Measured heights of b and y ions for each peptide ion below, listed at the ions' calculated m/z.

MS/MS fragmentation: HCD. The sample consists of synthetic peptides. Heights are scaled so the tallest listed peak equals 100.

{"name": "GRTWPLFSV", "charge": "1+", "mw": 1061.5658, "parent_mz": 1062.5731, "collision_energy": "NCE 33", "peak_list": [[214.130, 29, "b2"], [315.178, 31, "b3"], [501.257, 31, "b4"], [562.324, 100, "y5"], [711.394, 17, "b6"], [748.403, 20, "y6"], [945.494, 31, "b8"]]}

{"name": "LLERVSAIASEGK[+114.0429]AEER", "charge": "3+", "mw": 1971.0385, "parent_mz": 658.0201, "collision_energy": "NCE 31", "peak_list": [[175.119, 13, "y1"], [227.175, 5, "b2"], [304.162, 21, "y2"], [373.693, 8, "y5²⁺"], [385.232, 12, "b7²⁺"], [402.204, 19, "y6²⁺"], [433.204, 16, "y3"], [441.774, 8, "b8²⁺"], [466.725, 5, "y7²⁺"], [477.293, 3, "b9²⁺"], [504.241, 55, "y4"], [510.241, 26, "y8²⁺"], [545.760, 13, "y9²⁺"], [602.302, 4, "y10²⁺"], [611.388, 3, "b5"], [698.420, 6, "b6"], [746.379, 22, "y5"], [769.457, 100, "b7"], [803.401, 86, "y6"], [808.921, 4, "y14²⁺"], [834.949, 2, "b15²⁺"], [873.442, 10, "y15²⁺"], [882.541, 67, "b8"], [929.984, 11, "y16²⁺"], [932.443, 31, "y7"], [953.578, 44, "b9"], [1019.475, 57, "y8"], [1040.610, 17, "b10"], [1090.512, 33, "y9"], [1169.652, 13, "b11"], [1226.674, 5, "b12"]]}

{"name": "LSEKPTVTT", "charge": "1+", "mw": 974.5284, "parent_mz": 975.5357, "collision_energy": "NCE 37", "peak_list": [[201.123, 100, "b2"], [221.113, 48, "y2"], [320.182, 17, "y3"], [330.166, 19, "b3"], [458.261, 17, "b4"], [518.282, 89, "y5"], [555.314, 49, "b5"], [646.377, 32, "y6"]]}

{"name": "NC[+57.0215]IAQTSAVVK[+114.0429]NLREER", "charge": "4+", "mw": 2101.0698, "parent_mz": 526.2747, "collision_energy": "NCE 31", "peak_list": [[175.119, 9, "y1"], [275.081, 30, "b2"], [304.162, 12, "y2"], [386.551, 5, "y8³⁺"], [388.165, 16, "b3"], [408.720, 3, "y6²⁺"], [419.574, 9, "y9³⁺"], [443.253, 3, "y10³⁺"], [459.202, 16, "b4"], [472.264, 3, "y11³⁺"], [505.946, 3, "y12³⁺"], [529.789, 26, "y7²⁺"], [572.311, 4, "y14³⁺"], [579.323, 73, "y8²⁺"], [587.261, 7, "b5"], [628.857, 83, "y9²⁺"], [664.376, 100, "y10²⁺"], [688.308, 4, "b6"], [707.892, 73, "y11²⁺"], [758.416, 67, "y12²⁺"], [822.445, 14, "y13²⁺"], [857.963, 17, "y14²⁺"]]}

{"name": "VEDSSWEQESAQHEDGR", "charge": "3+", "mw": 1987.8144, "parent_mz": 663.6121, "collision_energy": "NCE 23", "peak_list": [[229.118, 35, "b2"], [232.140, 4, "y2"], [344.145, 9, "b3"], [431.177, 3, "b4"], [450.202, 2, "y8²⁺"], [514.723, 3, "y9²⁺"], [518.209, 2, "b5"], [578.753, 6, "y10²⁺"], [613.269, 2, "y5"], [643.274, 14, "y11²⁺"], [704.289, 1, "b6"], [736.313, 19, "y12²⁺"], [779.829, 18, "y13²⁺"], [823.346, 21, "y14²⁺"], [879.348, 2, "b15²⁺"], [880.859, 100, "y15²⁺"], [899.397, 2, "y8"], [945.380, 23, "y16²⁺"]]}